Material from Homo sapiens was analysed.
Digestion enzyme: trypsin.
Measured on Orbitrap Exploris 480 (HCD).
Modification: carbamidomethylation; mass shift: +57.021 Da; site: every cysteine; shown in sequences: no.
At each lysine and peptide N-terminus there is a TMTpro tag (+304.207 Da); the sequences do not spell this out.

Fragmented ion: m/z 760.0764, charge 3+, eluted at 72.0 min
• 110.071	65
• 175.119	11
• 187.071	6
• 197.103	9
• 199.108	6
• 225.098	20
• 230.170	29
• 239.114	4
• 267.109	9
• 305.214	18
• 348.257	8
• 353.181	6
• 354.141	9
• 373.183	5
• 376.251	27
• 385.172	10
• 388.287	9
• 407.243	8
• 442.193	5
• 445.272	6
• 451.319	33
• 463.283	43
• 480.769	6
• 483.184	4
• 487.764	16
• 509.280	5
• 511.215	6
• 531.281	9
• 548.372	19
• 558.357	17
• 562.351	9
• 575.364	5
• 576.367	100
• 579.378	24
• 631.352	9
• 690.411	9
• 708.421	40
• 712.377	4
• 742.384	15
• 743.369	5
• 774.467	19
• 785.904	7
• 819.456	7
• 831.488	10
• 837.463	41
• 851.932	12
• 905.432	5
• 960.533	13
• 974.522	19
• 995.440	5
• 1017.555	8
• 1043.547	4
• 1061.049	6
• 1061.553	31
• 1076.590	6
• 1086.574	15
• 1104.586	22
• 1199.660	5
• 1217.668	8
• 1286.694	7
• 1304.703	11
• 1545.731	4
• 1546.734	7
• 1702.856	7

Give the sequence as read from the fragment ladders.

The precursor ion (m/z 760.0764, charge 3+) has a neutral mass of 2277.207 Da.

The y series is read from the C-terminus and starts from water plus a proton (19.018):
y1 451.319: +432.301 = K(+304.21)
y2 579.378: +128.059 = Q
y3 708.421: +129.043 = E
y4 837.463: +129.042 = E
y5 974.522: +137.059 = H
y6 1061.553: +87.031 = S
y? 1702.856: +641.303 = a stretch that the mass alone does not identify
MH+ - last y ion: 575.36 = a stretch that the mass alone does not identify

Start at 1.007 (a proton) and follow the b series from the N-terminus:
b1 376.251: +375.244 = A with the terminal +304.21
b2 463.283: +87.032 = S
b3 576.367: +113.084 = L/I
b5 774.467: +198.100 = a gap that fits P + T (order open)
b6 831.488: +57.021 = G
b7 960.533: +129.045 = E
b8 1017.555: +57.022 = G
b9 1104.586: +87.031 = S
b10 1217.668: +113.082 = L/I
b11 1304.703: +87.035 = S

Combined: ASL<gap 198.100>GEGSLSHEEQK. These steps give only the mass of each gap. Read L as L or I.

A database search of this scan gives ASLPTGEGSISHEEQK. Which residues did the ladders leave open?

Gap 198.100 -> PT (198.100)
The peptide's calculated mass is 2277.210 Da.

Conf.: firm
Fragment assignments: immonium H 110.071 | internal GE 187.071 | internal SH-CO 197.103 | internal PT 199.108 | internal SH 225.098 | internal HE-CO 239.114 | internal HE 267.109 | intact tag 305.214 | a1 348.257 | internal SHE 354.141 | b1 376.251 | internal PTGE 385.172 | internal PTGEG 442.193 | b2-H2O 445.272 | y1 451.319 | b2 463.283 | internal SHEE 483.184 | y5^2+ 487.764 | y6^2+ 531.281 | a3 548.372 | b3-H2O 558.357 | y2-NH3 562.351 | b3 576.367 | y2 579.378 | y3-H2O 690.411 | y3 708.421 | b12-H2O^2+ 712.377 | b5 774.467 | b13^2+ 785.904 | y4-H2O 819.456 | b6 831.488 | y4 837.463 | y13^2+ 851.932 | b7 960.533 | y5 974.522 | b8 1017.555 | y6-H2O 1043.547 | y6 1061.553 | a9 1076.590 | b9-H2O 1086.574 | b9 1104.586 | b10-H2O 1199.660 | b10 1217.668 | b11-H2O 1286.694 | b11 1304.703 | y13 1702.856